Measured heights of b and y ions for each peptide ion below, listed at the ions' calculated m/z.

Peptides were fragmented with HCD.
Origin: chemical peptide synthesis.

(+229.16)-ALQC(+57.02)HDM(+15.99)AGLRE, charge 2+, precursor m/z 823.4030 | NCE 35
<pre>
301.207 / 66 (b1)
304.162 / 6 (y2)
414.291 / 46 (b2)
474.267 / 11 (y4)
477.737 / 36 (b6^2)
542.350 / 46 (b3)
545.304 / 22 (y5)
551.255 / 10 (b7^2)
615.284 / 8 (b9^2)
671.826 / 6 (b10^2)
692.340 / 25 (y6)
702.381 / 27 (b4)
749.876 / 6 (b11^2)
839.440 / 18 (b5)
944.425 / 6 (y8)
954.466 / 100 (b6)
1104.456 / 8 (y9)
1232.515 / 6 (y10)
1345.599 / 7 (y11)
</pre>

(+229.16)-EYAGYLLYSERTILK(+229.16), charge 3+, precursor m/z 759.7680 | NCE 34
<pre>
359.213 / 67 (b1)
376.276 / 100 (y1)
430.300 / 78 (y5^2)
489.360 / 69 (y2)
522.276 / 28 (b2)
538.337 / 11 (y7^2)
593.313 / 27 (b3)
602.444 / 27 (y3)
619.869 / 42 (y8^2)
650.335 / 27 (b4)
676.411 / 14 (y9^2)
703.492 / 50 (y4)
732.953 / 19 (y10^2)
787.906 / 30 (b11^2)
813.398 / 46 (b5)
842.995 / 34 (y12^2)
878.514 / 31 (y13^2)
894.972 / 10 (b13^2)
926.482 / 50 (b6)
951.514 / 14 (b14^2)
960.046 / 61 (y14^2)
1039.566 / 43 (b7)
1202.630 / 10 (b8)
1238.731 / 13 (y8)
</pre>

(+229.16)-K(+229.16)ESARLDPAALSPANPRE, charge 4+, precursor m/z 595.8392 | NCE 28
<pre>
342.177 / 8 (y6^2)
385.693 / 3 (y7^2)
401.214 / 2 (y3)
420.255 / 100 (b7^3)
476.285 / 1 (b9^3)
499.965 / 4 (b10^3)
515.257 / 2 (y4)
537.659 / 7 (b11^3)
566.670 / 9 (b12^3)
586.294 / 2 (y5)
629.880 / 3 (b7^2)
683.347 / 10 (y6)
749.443 / 3 (b10^2)
770.379 / 4 (y7)
805.985 / 1 (b11^2)
849.501 / 1 (b12^2)
1122.590 / 9 (y11)
</pre>

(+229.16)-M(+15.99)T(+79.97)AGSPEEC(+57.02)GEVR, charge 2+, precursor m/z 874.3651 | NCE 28
<pre>
175.119 / 28 (y1)
274.187 / 53 (y2)
377.206 / 20 (b1)
460.251 / 100 (y4)
558.220 / 30 (b2)
620.282 / 29 (y5)
629.257 / 4 (b3)
686.278 / 10 (b4)
749.325 / 15 (y6)
773.310 / 12 (b5)
975.420 / 48 (y8)
999.406 / 4 (b7)
1062.452 / 14 (y9)
1119.474 / 34 (y10)
1128.448 / 6 (b8)
1190.511 / 83 (y11)
1474.543 / 8 (b11)
</pre>

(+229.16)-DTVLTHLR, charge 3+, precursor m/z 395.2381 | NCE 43
<pre>
175.119 / 53 (y1)
213.135 / 12 (y3^2)
288.203 / 32 (y2)
345.197 / 64 (b1)
425.262 / 20 (y3)
446.245 / 100 (b2)
526.310 / 19 (y4)
545.313 / 30 (b3)
639.394 / 5 (y5)
658.397 / 5 (b4)
</pre>

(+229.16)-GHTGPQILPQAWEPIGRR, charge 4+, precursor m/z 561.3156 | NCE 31
<pre>
175.119 / 6 (y1)
212.629 / 3 (b2^2)
263.153 / 4 (b3^2)
287.192 / 2 (b1)
291.664 / 8 (b4^2)
299.693 / 15 (y5^2)
340.190 / 5 (b5^2)
364.214 / 2 (y6^2)
388.242 / 1 (y3)
403.888 / 8 (y10^3)
404.219 / 56 (b6^2)
424.251 / 19 (b2)
441.582 / 1 (y11^3)
457.254 / 2 (y7^2)
460.761 / 36 (b7^2)
492.772 / 4 (y8^2)
517.303 / 14 (b8^2)
525.298 / 9 (b3)
554.314 / 25 (y14^3)
565.830 / 1 (b9^2)
573.321 / 2 (y15^3)
582.320 / 22 (b4)
598.378 / 11 (y5)
605.328 / 100 (y10^2)
607.004 / 2 (y16^3)
629.859 / 4 (b10^2)
661.870 / 34 (y11^2)
665.377 / 7 (b11^2)
690.048 / 1 (b17^3)
718.412 / 37 (y12^2)
727.421 / 2 (y6)
758.417 / 2 (b12^2)
782.441 / 15 (y13^2)
807.431 / 3 (b6)
822.938 / 2 (b13^2)
830.968 / 14 (y14^2)
859.478 / 6 (y15^2)
910.002 / 1 (y16^2)
920.515 / 3 (b7)
984.537 / 1 (y8)
1033.599 / 6 (b8)
</pre>

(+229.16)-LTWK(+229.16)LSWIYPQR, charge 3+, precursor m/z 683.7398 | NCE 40
<pre>
175.119 / 100 (y1)
343.254 / 50 (b1)
400.230 / 43 (y3)
444.302 / 32 (b2)
494.323 / 38 (b4^2)
550.865 / 25 (b5^2)
563.294 / 33 (y4)
594.381 / 71 (b6^2)
630.381 / 8 (b3)
676.378 / 21 (y5)
687.421 / 65 (b7^2)
710.419 / 6 (y9^2)
743.963 / 33 (b8^2)
803.459 / 13 (y10^2)
825.495 / 9 (b9^2)
853.983 / 21 (y11^2)
862.457 / 22 (y6)
938.050 / 5 (b11^2)
949.489 / 35 (y7)
1062.573 / 29 (y8)
1419.831 / 4 (y9)
</pre>

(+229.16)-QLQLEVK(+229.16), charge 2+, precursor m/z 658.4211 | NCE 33
<pre>
358.229 / 100 (b1)
359.239 / 16 (y4^2)
376.276 / 62 (y1)
471.313 / 45 (b2)
475.344 / 46 (y2)
599.371 / 41 (b3)
604.387 / 31 (y3)
712.456 / 17 (b4)
717.471 / 27 (y4)
841.498 / 25 (b5)
845.529 / 19 (y5)
940.567 / 11 (b6)
958.613 / 26 (y6)
</pre>